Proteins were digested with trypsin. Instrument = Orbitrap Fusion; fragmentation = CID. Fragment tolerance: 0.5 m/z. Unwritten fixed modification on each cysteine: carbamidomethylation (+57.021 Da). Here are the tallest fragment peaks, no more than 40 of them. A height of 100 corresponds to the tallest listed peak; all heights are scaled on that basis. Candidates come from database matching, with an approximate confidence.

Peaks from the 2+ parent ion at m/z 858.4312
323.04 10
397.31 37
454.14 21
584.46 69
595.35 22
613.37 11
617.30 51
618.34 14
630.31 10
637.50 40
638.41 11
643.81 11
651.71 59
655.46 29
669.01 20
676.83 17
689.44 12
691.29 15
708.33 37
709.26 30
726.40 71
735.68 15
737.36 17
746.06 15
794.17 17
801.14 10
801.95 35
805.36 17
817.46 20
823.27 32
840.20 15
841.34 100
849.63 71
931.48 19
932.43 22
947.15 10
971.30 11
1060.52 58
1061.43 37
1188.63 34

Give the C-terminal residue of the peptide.
The residue is arginine (R).

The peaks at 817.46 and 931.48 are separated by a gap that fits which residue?
That is a gap of 114.02, so it matches asparagine (N) (residue mass 114.04).

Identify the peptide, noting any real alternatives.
{"ELGDLKENAEYHAAR": "99%"}

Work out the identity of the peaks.
mz,ion
849.63,precursor-H2O²⁺
651.71,y11²⁺
1060.52,y9
617.30,y5
1061.43,y9+i
1188.63,y10
454.14,y4
817.46,y7
931.48,y8
794.17,y14²⁺
737.36,y13²⁺
618.34,y5+i

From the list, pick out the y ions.
y4, y5, y7, y8, y9, y10, y11, y13 and y14.

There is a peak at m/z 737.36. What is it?
The ion y13²⁺ gives the peak at m/z 737.36; it corresponds to the last 13 residues (GDLKENAEYHAAR), charge 2+.

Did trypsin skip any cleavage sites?
1 left uncut: after K6.